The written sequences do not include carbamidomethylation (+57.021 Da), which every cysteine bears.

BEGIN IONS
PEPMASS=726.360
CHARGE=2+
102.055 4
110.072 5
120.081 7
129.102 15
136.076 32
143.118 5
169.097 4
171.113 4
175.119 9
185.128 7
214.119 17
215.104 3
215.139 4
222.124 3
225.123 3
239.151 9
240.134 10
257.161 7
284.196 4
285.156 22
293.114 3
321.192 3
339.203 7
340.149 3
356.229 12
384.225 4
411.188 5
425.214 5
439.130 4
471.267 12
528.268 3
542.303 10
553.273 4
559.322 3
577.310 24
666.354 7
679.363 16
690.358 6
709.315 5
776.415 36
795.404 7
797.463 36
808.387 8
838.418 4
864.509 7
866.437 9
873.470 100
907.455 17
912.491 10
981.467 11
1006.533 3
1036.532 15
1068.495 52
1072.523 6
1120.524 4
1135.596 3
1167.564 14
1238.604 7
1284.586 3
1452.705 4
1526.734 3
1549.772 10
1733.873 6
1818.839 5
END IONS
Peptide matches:
- GGVAVSDAELQSYR (confidence 0.99)
Modified residues: none; Chemical formula: C61H98N18O23; Share of listed intensity explained: 32%; Backbone bonds with an ion: 10 of 13; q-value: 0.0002; Taxon: Trypanosoma brucei
Marked peaks: 102.055 -> immonium E | 136.076 -> immonium Y | 175.119 -> y1 | 214.119 -> b3 | 257.161 -> a4 | 285.156 -> b4 | 356.229 -> a5 | 384.225 -> b5 | 425.214 -> y3 | 553.273 -> y4 | 666.354 -> y5 | 795.404 -> y6 | 866.437 -> y7 | 981.467 -> y8 | 1068.495 -> y9 | 1167.564 -> y10 | 1238.604 -> y11

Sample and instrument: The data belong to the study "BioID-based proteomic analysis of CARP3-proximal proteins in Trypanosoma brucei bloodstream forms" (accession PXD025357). Species: Trypanosoma brucei. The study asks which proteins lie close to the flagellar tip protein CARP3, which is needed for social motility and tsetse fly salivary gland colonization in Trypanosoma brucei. Sample details: material: cells; time: bloodstream form. The protein sample was treated with trypsin for digestion. The instrument used was Q Exactive. Peaks come from MaxQuant's processed lists, in which most multiply charged fragments are given as 1+.